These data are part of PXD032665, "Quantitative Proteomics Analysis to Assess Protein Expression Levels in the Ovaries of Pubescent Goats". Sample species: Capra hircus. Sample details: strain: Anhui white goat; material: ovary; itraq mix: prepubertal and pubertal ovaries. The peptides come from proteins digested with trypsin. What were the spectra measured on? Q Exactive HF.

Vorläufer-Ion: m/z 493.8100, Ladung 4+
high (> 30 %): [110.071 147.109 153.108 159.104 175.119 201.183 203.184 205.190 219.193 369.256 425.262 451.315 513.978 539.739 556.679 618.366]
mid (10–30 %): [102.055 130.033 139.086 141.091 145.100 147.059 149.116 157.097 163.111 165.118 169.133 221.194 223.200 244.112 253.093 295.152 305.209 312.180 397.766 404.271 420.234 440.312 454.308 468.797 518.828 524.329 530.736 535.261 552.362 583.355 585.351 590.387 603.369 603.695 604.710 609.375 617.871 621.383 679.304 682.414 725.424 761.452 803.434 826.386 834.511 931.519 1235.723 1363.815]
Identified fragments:
  451.315 y1
  404.271 y4++
  468.797 y5++
  1235.723 y8
  618.366 y8++
  369.256 b1++
  397.766 b2++
  454.308 b3++
  518.828 b4++
  583.355 b5++
  761.452 b8++
  590.387 y2-NH3
  617.871 b6-H2O++
  102.055 Imm-E
  305.209 intact tag
Potential peptides:
- [iTRAQ8plex]-K[iTRAQ8plex]GIEESLRK[iTRAQ8plex] (firm)
Share of listed intensity explained: 21%; Backbone bonds with an ion: 6 of 8; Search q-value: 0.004; Observed mass: 1971.211 Da; Order taken from the database: S6-R8